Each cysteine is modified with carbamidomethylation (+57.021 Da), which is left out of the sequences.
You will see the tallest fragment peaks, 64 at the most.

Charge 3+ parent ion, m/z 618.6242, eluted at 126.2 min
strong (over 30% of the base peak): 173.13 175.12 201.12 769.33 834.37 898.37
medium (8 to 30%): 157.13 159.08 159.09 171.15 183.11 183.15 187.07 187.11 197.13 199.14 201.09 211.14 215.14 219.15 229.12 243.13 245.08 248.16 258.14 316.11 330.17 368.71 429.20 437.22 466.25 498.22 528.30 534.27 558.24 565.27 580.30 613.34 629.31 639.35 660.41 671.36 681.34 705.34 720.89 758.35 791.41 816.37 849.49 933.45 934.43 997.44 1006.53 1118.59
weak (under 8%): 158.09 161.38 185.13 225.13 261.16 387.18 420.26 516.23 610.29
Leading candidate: SLADELEVVEGM[Oxidation]QFDR (0.99)
Modifications: oxidation on M12
Calculated monoisotopic mass: 1852.8513 Da
Share of listed intensity explained: 45%
Bonds covered: 11 of 15
From protein: Chaperonin GroEL (groEL, Q1LQS4)
Protein positions: 182-197
Taxon: Cupriavidus metallidurans
Measured neutral mass: 1852.851 Da
Stretches of unproven order: S1-L2, A3-D4, G11-M12, F14-D15
Assigned peaks:
158.09	y1-NH3
173.13	a2
175.12	y1
183.11	b2-H2O
201.12	b2
316.11	int ADE
387.18	b4
429.20	int LADE
437.22	y3
498.22	b5-H2O
516.23	b5
565.27	y4
629.31	b6
758.35	b7
769.33	y6
834.37	y7-CH4SO
898.37	y7
997.44	y8

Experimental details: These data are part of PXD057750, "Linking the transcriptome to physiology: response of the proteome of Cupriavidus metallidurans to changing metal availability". Material from Cupriavidus metallidurans CH34 was analysed. Ultrasonication, ultracentrifugation into soluble and membrane fractions, SP3 digestion with trypsin/Lys-C, C18 cleanup; 180 min nanoLC gradient, Orbitrap Exploris 480 with FAIMS, label-free. The sample: medium: Tris-buffered mineral salt medium with sodium gluconate. The digest was prepared with trypsin. Peptides were fragmented with HCD and the spectra were recorded on Orbitrap Exploris 480.